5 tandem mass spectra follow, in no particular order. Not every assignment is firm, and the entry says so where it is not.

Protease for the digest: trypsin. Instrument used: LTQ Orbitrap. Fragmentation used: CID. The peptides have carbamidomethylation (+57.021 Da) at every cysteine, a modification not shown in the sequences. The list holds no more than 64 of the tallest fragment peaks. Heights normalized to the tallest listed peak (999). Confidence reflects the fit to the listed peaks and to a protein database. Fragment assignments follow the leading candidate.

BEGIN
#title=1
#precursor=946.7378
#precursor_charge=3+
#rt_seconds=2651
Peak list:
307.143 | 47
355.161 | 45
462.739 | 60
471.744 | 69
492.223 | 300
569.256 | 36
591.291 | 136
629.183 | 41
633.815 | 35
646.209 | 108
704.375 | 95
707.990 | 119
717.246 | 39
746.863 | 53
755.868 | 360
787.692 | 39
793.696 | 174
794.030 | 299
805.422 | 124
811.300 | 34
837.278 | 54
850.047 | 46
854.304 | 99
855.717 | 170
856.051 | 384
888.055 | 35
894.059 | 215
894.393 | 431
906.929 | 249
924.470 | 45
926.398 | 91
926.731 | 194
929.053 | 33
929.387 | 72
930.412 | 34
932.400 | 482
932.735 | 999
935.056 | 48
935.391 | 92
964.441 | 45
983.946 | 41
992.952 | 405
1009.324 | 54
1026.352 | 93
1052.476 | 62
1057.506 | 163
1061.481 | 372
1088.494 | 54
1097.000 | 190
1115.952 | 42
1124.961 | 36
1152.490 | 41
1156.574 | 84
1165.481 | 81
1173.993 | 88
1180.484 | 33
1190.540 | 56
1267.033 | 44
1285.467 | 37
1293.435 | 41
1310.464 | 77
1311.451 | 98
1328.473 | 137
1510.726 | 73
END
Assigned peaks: no assignments
Peptide matches: no confident match

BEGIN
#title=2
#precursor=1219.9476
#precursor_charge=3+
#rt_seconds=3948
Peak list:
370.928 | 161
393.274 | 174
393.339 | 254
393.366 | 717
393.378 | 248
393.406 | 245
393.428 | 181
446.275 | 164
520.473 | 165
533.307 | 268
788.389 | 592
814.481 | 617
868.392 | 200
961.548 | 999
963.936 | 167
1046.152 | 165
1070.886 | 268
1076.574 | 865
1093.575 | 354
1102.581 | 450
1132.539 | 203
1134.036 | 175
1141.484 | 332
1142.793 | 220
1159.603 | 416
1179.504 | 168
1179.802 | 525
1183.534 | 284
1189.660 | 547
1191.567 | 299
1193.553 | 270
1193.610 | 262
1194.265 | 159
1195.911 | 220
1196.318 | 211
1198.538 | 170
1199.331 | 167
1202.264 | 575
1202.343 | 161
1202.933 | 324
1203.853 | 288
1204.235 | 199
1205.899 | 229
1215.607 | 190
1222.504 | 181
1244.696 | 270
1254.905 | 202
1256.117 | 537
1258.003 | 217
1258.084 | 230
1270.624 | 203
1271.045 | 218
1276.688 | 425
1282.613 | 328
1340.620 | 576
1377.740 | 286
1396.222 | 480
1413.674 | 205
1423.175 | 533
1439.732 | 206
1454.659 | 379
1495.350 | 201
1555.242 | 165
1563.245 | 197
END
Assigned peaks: no assignments
Peptide matches: unidentified

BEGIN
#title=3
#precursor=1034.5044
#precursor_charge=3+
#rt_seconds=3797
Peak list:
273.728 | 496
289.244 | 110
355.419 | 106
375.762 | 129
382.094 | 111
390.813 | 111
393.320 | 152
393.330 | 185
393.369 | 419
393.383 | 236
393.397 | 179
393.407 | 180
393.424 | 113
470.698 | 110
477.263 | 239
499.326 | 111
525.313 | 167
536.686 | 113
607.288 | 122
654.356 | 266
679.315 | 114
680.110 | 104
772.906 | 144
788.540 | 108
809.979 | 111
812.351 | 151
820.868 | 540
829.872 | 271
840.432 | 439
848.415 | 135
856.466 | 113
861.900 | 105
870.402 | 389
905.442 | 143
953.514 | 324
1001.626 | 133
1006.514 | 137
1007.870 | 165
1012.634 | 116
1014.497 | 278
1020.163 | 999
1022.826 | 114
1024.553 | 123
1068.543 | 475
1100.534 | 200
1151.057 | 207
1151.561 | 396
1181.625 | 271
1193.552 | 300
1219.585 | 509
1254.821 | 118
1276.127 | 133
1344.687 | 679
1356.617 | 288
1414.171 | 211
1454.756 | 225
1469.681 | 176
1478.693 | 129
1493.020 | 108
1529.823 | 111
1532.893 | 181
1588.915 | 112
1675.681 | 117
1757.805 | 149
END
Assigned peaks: no assignments
Peptide matches: no confident match

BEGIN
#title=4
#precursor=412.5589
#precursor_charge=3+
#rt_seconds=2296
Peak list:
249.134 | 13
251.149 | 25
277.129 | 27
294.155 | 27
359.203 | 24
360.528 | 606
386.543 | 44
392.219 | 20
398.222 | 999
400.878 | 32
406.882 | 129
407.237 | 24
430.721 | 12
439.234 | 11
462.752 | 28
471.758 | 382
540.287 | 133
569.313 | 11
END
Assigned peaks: 359.203 (y3+); 407.237 (y7++); 471.758 (y8++); 540.287 (y9++); 360.528 (y9+++); 294.155 (b2+); 439.234 (b7++); 569.313 (y5-NH3+); 462.752 (y8-H2O++); 430.721 (b7-NH3++); 406.882 (precursor-NH3+++)
Peptide matches:
  [Carbamyl]-LHENIARPSR - low, 40%

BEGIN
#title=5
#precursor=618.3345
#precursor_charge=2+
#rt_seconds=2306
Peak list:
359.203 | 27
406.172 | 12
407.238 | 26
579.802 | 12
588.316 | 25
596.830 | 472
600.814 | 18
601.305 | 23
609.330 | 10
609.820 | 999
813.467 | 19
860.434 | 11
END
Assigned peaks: 359.203 (y3+); 813.467 (y7+); 407.238 (y7++); 860.434 (b7-NH3+); 609.330 (precursor-H2O++); 609.820 (precursor-NH3++)
Peptide matches:
  [Carbamyl]-LHENIARPSR - very low, 35%